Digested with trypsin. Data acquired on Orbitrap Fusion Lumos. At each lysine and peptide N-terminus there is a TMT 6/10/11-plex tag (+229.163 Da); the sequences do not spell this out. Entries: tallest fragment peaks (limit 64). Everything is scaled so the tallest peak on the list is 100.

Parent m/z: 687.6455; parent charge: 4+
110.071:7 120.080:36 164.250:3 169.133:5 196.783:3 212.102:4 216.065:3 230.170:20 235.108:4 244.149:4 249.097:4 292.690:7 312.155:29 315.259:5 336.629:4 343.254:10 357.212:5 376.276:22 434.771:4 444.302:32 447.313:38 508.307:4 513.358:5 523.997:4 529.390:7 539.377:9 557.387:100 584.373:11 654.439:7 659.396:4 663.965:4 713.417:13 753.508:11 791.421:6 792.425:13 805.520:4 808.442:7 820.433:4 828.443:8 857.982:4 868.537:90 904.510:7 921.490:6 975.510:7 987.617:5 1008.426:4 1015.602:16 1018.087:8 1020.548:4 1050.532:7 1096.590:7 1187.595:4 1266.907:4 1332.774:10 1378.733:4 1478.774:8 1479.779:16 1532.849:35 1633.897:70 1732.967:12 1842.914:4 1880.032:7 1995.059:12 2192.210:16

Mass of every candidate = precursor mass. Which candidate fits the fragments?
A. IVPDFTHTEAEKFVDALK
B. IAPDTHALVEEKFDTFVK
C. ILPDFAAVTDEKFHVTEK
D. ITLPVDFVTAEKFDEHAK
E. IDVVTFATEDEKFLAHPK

Best fit: D
Matched b and y ion counts: 4 for A, 3 for B, 3 for C, 22 for D and 3 for E.

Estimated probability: 99%
Assignments:
ion	m/z
y1	376.276
y2	447.313
y3	584.373
y3++	292.690
y4	713.417
y4++	357.212
y5	828.443
y6	975.510
y7	1332.774
y9	1532.849
y10	1633.897
y11	1732.967
y12	1880.032
y13	1995.059
b1	343.254
b2	444.302
b3	557.387
b4	654.439
b5	753.508
b6	868.537
b7	1015.602
b14++	1018.087
y10-H2O++	808.442
y11-H2O++	857.982
b3-H2O	539.377
a1	315.259
a3	529.390
int PVD	312.155
int TAEK	659.396
H immonium	110.071
F immonium	120.080
intact tag	230.170